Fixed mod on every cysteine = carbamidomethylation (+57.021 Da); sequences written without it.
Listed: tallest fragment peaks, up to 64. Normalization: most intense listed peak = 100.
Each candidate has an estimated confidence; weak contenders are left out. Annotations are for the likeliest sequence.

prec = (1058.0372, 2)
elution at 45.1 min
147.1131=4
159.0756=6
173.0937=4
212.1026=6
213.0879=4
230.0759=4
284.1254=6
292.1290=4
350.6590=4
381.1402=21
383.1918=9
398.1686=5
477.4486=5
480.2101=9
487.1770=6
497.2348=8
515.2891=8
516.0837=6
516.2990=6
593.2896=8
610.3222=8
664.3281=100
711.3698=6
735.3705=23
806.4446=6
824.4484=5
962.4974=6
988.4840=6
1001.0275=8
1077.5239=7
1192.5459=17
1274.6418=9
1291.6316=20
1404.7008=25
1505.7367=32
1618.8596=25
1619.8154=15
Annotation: y1 = 147.11, b2 = 212.10, internal PN[Deamidated] = 213.09, internal DN = 230.08, internal PN[Deamidated]A = 284.13, internal YQ = 292.13, b4-NH3 = 381.14, internal PN[Deamidated]AV = 383.19, b4 = 398.17, b5-NH3 = 480.21, b5 = 497.23, b6-NH3 = 593.29, b6 = 610.32, y5 = 664.33, b7 = 711.37, y6 = 735.37, b8-H2O = 806.44, b8 = 824.45, y8 = 962.50, y18++ = 1001.03, y9 = 1077.52, y10 = 1192.55, y11 = 1291.63, y12 = 1404.70, y13 = 1505.74, y14 = 1618.86
First choice: NPN[Deamidated]AVLTLVDDNLAPEYQK
Posterior probability: 0.95
Lower-ranked matches: none close
Mods: deamidation on N3
Chemical formula: C93H147N23O33
Calculated mass: 2114.0532 Da
Mass error: +3.2 ppm
Matched intensity: 83%
Bond coverage: 13 of 18
Protein match: Ras GTPase-activating-like protein IQGAP2 (IQGAP2, Q13576)
Location: 239-257
Measured neutral mass: 2114.060 Da
Order not shown by the fragments: N3-A4, N12-L13, P15-Q18

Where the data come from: The sample was prepared from Homo sapiens. Recorded for this sample: run type: fraction series; strain: Hep3B; material: cells; health: hepatocellular carcinoma; method: Q Exactive, data-dependent LC-MS/MS; fraction: fraction 1. Fragmented using HCD.